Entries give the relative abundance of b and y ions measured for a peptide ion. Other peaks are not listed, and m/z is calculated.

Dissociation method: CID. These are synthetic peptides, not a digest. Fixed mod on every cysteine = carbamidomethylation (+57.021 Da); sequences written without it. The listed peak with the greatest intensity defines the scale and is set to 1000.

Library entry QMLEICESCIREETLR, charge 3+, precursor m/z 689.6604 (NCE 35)
[726.832, 1000] "y11 2+";[783.374, 973] "y12 2+";[904.390, 716] "b7";[847.895, 487] "y13 2+";[582.296, 284] "y9 2+";[647.336, 149] "y5";[646.817, 135] "y10 2+";[402.222, 54] "y6 2+";
[538.779, 41] "y8 2+";[615.317, 41] "b5";[260.106, 27] "b2";[373.190, 27] "b3";[389.251, 27] "y3";[458.764, 27] "y7 2+";[502.233, 27] "b4";[969.958, 27] "y15 2+";
[518.293, 14] "y4"

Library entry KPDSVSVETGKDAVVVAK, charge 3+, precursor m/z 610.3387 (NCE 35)
[850.957, 1000] "y17 2+";[527.282, 940] "b5";[802.430, 410] "y16 2+";[494.295, 260] "y10 2+";[842.425, 250] "b8";[701.419, 190] "y7";[744.917, 180] "y15 2+";[756.899, 90] "b15 2+";
[806.433, 90] "b16 2+";[226.155, 70] "b2";[586.392, 60] "y6";[707.365, 60] "b14 2+";[713.383, 60] "b7";[829.514, 60] "y8";[651.867, 50] "y13 2+";[886.536, 50] "y9";
[416.287, 40] "y4";[987.583, 40] "y10";[218.150, 30] "y2";[317.218, 30] "y3";[341.182, 30] "b3";[415.261, 30] "y8 2+";[443.771, 30] "y9 2+";[472.240, 30] "b9 2+";
[515.355, 30] "y5";[614.314, 30] "b6";[657.830, 30] "b13 2+";[943.473, 30] "b9";[1000.495, 30] "b10";[1116.626, 30] "y11";[428.214, 20] "b4";[558.817, 20] "y11 2+";
[564.798, 20] "b11 2+";[622.312, 20] "b12 2+";[421.716, 10] "b8 2+";[500.751, 10] "b10 2+"

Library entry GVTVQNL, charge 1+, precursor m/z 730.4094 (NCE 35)
[374.203, 1000] "y3";[357.213, 947] "b4";[485.272, 811] "b5";[599.315, 811] "b6";[574.320, 600] "y5";[473.272, 263] "y4";[258.145, 189] "b3";[246.145, 116] "y2";
[673.388, 21] "y6"

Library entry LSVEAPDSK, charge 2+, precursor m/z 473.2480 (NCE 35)
[745.373, 1000] "y7";[646.304, 810] "y6";[373.190, 520] "y7 2+";[517.262, 440] "y5";[446.225, 360] "y4";[201.123, 300] "b2";[234.145, 210] "y2";[712.351, 200] "b7";
[832.405, 190] "y8";[429.234, 180] "b4";[500.271, 150] "b5";[300.192, 60] "b3";[416.706, 30] "y8 2+";[349.172, 10] "y3"

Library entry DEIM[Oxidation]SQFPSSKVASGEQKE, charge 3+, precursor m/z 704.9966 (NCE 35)
[623.817, 1000] "y12 2+";[878.415, 860] "y16 2+";[804.897, 540] "y15 2+";[934.957, 500] "y17 2+";[683.321, 300] "b12 2+";[677.310, 240] "y6";[697.352, 220] "y13 2+";[748.347, 160] "y7";
[983.465, 160] "b18 2+";[590.278, 130] "y5";[867.355, 130] "b7";[761.381, 120] "y14 2+";[919.417, 120] "b17 2+";[245.077, 90] "b2";[720.287, 80] "b6";[505.196, 70] "b4";
[592.228, 70] "b5";[762.356, 70] "b14 2+";[847.416, 70] "y8";[633.787, 60] "b11 2+";[358.161, 50] "b3";[575.291, 50] "y11 2+";[718.840, 50] "b13 2+";[975.511, 50] "y9";
[488.259, 40] "y9 2+";[533.257, 40] "y4";[855.388, 40] "b16 2+";[276.155, 30] "y2";[790.867, 30] "b15 2+";[404.214, 20] "y3";[531.775, 20] "y10 2+";[964.408, 20] "b8";
[1051.440, 20] "b9";[374.677, 10] "y7 2+";[424.211, 10] "y8 2+";[999.478, 10] "y18 2+"

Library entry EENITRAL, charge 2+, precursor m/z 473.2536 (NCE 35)
[460.288, 1000] "y4";[407.706, 330] "b7 2+";[359.240, 180] "y3";[408.732, 130] "y7 2+";[687.415, 120] "y6";[203.139, 90] "y2";[743.368, 80] "b6";[814.405, 80] "b7";
[573.372, 60] "y5";[259.092, 50] "b2";[344.211, 40] "y6 2+";[373.135, 40] "b3";[486.219, 40] "b4";[587.267, 40] "b5";[230.648, 30] "y4 2+";[372.188, 30] "b6 2+";
[287.190, 10] "y5 2+";[816.457, 10] "y7"

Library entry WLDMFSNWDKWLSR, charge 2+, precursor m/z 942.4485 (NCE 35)
[792.867, 1000] "y12 2+";[735.353, 730] "y11 2+";[1191.591, 720] "y9";[689.409, 630] "y5";[1338.659, 390] "y10";[849.409, 310] "y13 2+";[804.436, 290] "y6";[561.314, 280] "y4";
[1104.558, 260] "y8";[1195.488, 190] "b9";[669.833, 170] "y10 2+";[990.516, 160] "y7";[1584.726, 160] "y12";[375.235, 110] "y3";[415.198, 110] "b3";[693.307, 100] "b5";
[1469.699, 90] "y11";[894.381, 70] "b7";[1323.583, 70] "b10";[1509.662, 70] "b11";[596.299, 60] "y9 2+";[1622.746, 60] "b12";[546.238, 50] "b4";[780.339, 40] "b6";
[1080.461, 40] "b8";[300.171, 30] "b2";[811.877, 30] "b12 2+";[855.393, 30] "b13 2+";[1709.778, 30] "b13";[755.335, 20] "b11 2+";[552.783, 10] "y8 2+"

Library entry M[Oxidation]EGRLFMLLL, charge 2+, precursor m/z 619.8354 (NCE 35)
[554.288, 1000] "b9 2+";[497.746, 410] "b8 2+";[994.485, 210] "b8";[245.186, 70] "y2";[489.311, 70] "y4";[881.401, 60] "b7";[750.360, 40] "b6";[358.270, 30] "y3";
[490.208, 20] "b4";[603.292, 20] "b5";[441.204, 10] "b7 2+";[546.318, 10] "y9 2+";[1107.569, 10] "b9"

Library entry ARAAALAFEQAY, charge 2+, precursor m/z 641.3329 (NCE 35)
[550.796, 1000] "b11 2+";[515.277, 557] "b10 2+";[1029.548, 352] "b10";[554.341, 307] "b6";[625.378, 307] "b7";[772.446, 273] "b8";[901.489, 170] "b9";[605.814, 136] "y11 2+";
[728.325, 136] "y6";[253.118, 102] "y2";[510.219, 91] "y4";[657.288, 91] "y5";[441.257, 80] "b5";[381.177, 57] "y3";[451.248, 57] "b9 2+";[912.446, 57] "y8";
[1100.585, 57] "b11";[370.220, 45] "b4";[841.409, 45] "y7";[277.674, 23] "b6 2+";[299.183, 23] "b3";[386.727, 23] "b8 2+";[1054.520, 23] "y10";[228.146, 11] "b2";
[313.193, 11] "b7 2+";[983.483, 11] "y9"

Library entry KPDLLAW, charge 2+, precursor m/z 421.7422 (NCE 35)
[638.387, 1000] "b6";[205.097, 510] "y1";[567.350, 270] "b5";[276.134, 230] "y2";[389.218, 40] "y3";[454.266, 40] "b4";[226.155, 30] "b2";[617.329, 20] "y5";
[319.697, 10] "b6 2+"

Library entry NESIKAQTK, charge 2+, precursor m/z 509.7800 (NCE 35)
[775.467, 1000] "y7";[388.237, 600] "y7 2+";[447.256, 563] "y4";[575.351, 563] "y5";[244.093, 364] "b2";[688.435, 364] "y6";[452.759, 309] "y8 2+";[444.209, 273] "b4";
[331.125, 127] "b3";[248.160, 109] "y2";[872.447, 109] "b8";[771.400, 91] "b7";[376.219, 73] "y3";[643.341, 55] "b6";[147.113, 18] "y1";[436.727, 18] "b8 2+";
[572.304, 18] "b5";[904.510, 18] "y8"

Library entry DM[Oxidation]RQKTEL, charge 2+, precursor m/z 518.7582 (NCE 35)
[461.245, 1000] "y7 2+";[453.211, 269] "b7 2+";[675.324, 149] "b5";[388.690, 60] "b6 2+";[362.192, 45] "y3";[776.372, 45] "b6";[490.287, 30] "y4";[547.229, 30] "b4";
[419.171, 15] "b3"

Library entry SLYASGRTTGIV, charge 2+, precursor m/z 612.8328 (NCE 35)
[554.293, 1000] "b11 2+";[512.775, 390] "y10 2+";[790.442, 390] "y8";[497.751, 268] "b10 2+";[994.495, 268] "b10";[703.410, 244] "y7";[861.479, 207] "y9";[937.474, 183] "b9";
[569.317, 110] "y11 2+";[435.224, 98] "b4";[735.378, 98] "b7";[1024.542, 98] "y10";[522.256, 85] "b5";[579.277, 73] "b6";[836.426, 73] "b8";[1107.579, 73] "b11";
[364.187, 49] "b3";[490.287, 49] "y5";[646.388, 49] "y6";[469.241, 37] "b9 2+";[201.123, 24] "b2";[288.192, 24] "y3";[389.239, 24] "y4";[395.725, 24] "y8 2+";
[231.170, 12] "y2";[431.243, 12] "y9 2+"

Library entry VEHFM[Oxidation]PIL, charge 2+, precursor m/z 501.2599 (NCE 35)
[435.713, 1000] "b7 2+";[660.281, 140] "b5";[342.239, 100] "y3";[870.418, 90] "b7";[379.171, 20] "b6 2+";[366.177, 10] "b3"